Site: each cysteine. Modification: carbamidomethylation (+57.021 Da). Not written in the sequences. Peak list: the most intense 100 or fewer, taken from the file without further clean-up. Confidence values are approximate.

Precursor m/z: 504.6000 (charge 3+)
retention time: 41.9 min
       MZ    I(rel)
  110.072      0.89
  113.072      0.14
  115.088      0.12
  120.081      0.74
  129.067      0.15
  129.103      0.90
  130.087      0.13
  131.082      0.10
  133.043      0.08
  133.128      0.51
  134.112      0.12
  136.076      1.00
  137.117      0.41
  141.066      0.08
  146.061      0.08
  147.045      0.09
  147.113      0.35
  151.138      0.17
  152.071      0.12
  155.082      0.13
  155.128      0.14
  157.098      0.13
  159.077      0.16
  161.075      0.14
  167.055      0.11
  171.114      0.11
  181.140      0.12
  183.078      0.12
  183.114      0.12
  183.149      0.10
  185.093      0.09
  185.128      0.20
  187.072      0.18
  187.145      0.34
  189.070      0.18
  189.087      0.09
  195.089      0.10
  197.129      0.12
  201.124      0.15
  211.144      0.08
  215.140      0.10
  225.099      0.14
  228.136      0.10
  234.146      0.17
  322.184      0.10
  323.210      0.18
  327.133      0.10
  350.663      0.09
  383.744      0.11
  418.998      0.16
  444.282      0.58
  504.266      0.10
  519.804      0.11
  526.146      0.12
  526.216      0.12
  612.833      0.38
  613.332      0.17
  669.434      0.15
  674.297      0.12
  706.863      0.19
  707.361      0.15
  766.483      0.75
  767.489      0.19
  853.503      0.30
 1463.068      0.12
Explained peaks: y1 = 147.11, y2 = 234.15, y4 = 444.28, y6 = 669.43, y7 = 766.48, y7++ = 383.74, y8 = 853.50, y10++ = 519.80, y12++ = 612.83, y14++ = 706.86, b2 = 157.10, y1-NH3 = 130.09, a2 = 129.10, int PPK = 323.21, y12++ M+1 = 613.33, y14++ M+1 = 707.36, y7 M+1 = 767.49
Plausible peptides:
#1 VGMADANSPPKPLSK - very high
Modified residues: none | Chemical formula: C65H110N18O21S | Intensity explained: 36% | Backbone bonds with an ion: 10 of 14 | From protein: DNA (cytosine-5)-methyltransferase 1 (DNMT1, P26358) | Species: Homo sapiens | Precursor neutral mass: 1510.778 Da

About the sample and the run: The sample was taken from Homo sapiens. Recorded for this sample: material: cultured cells; fraction: HILIC fraction 12. Digestion: trypsin. Ions fragmented via HCD.